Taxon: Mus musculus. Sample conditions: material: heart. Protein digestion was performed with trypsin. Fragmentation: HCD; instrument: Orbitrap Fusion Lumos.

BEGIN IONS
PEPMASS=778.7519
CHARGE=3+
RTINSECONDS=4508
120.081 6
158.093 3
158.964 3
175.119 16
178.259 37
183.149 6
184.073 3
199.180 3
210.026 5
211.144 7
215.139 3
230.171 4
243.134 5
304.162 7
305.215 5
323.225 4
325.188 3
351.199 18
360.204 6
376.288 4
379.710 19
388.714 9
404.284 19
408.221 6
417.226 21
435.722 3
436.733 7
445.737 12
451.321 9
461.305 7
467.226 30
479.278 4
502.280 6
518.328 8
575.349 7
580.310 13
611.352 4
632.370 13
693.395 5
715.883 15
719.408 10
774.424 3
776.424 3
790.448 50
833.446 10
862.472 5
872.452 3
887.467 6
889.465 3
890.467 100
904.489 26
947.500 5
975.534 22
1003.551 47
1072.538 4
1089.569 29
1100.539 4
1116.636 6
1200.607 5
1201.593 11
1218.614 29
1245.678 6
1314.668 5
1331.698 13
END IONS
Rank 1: (tmtpro)-VGGGGSGGGLLENANPLIYER
Reliability: 99%
Chemical formula: C95[13C]7H165N27[15N]2O33
Theoretical neutral mass: 2333.2300 Da
Bonds covered: 20 of 20
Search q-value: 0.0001
Species: Mus musculus
Stretches of unproven order: none
Peak assignments: {"158.09": "y1-NH3+", "175.12": "y1+", "183.15": "int. PL-CO", "211.14": "int. PL", "215.14": "int. LE-CO", "243.13": "int. LE", "304.16": "y2+", "305.22": "tag ion", "325.19": "int. NPL", "376.29": "a1+", "404.28": "b1+", "461.31": "b2+", "467.23": "y3+", "518.33": "b3+", "575.35": "b4+", "580.31": "y4+", "632.37": "b5+", "693.40": "y5+", "719.41": "b6+", "776.42": "b7+", "790.45": "y6+", "833.45": "b8+", "862.47": "a9+", "872.45": "b9-H2O+", "887.47": "y7-NH3+", "890.47": "b9+", "904.49": "y7+", "975.53": "y8+", "1003.55": "b10+", "1072.54": "y9-NH3+", "1089.57": "y9+", "1116.64": "b11+", "1200.61": "y10-H2O+", "1201.59": "y10-NH3+", "1218.61": "y10+", "1245.68": "b12+", "1314.67": "y11-NH3+", "1331.70": "y11+"}